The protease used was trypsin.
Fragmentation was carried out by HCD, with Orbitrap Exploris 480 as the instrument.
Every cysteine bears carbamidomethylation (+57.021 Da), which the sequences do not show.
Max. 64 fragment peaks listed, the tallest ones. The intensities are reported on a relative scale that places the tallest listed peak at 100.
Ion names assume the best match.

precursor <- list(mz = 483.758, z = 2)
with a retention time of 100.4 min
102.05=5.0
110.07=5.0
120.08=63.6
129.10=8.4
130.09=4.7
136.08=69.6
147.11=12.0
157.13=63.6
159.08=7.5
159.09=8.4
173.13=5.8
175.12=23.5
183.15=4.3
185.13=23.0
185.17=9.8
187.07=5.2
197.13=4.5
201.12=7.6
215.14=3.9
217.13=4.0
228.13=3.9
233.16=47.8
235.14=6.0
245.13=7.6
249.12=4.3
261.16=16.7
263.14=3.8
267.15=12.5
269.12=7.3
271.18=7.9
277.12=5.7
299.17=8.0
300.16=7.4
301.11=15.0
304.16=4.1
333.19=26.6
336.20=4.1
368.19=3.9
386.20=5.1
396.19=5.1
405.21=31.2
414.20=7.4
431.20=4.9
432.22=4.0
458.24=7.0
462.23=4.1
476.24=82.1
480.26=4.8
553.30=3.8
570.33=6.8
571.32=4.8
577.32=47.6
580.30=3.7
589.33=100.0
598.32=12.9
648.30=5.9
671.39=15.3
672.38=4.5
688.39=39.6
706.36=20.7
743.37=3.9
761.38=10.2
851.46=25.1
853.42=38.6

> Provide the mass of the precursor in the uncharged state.
It comes to 965.501 Da, via (m/z − 1.00728) × 2.

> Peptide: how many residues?
7 residues.

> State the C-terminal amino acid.
Lysine (K)

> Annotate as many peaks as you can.
102.05 [imm E], 120.08 [imm F], 129.10 [y1-H2O], 130.09 [y1-NH3], 147.11 [y1], 159.09 [imm W], 233.16 [a2], 261.16 [b2], 333.19 [y2], 431.20 [internal PFW], 480.26 [y3], 577.32 [y4], 706.36 [y5], 853.42 [y6]

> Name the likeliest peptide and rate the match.
IFEPFWK
Confidence in the match: 0.99
Another precursor seems to contribute: ALDAGGLYVIATER/3 at m/z 483.60, with 175.12 [y1], 185.13 [b2], 300.16 [b3], 304.16 [y2], 405.21 [y3], 476.24 [y4], 589.33 [y5], 598.32 [b7], 761.38 [b8], 851.46 [y7]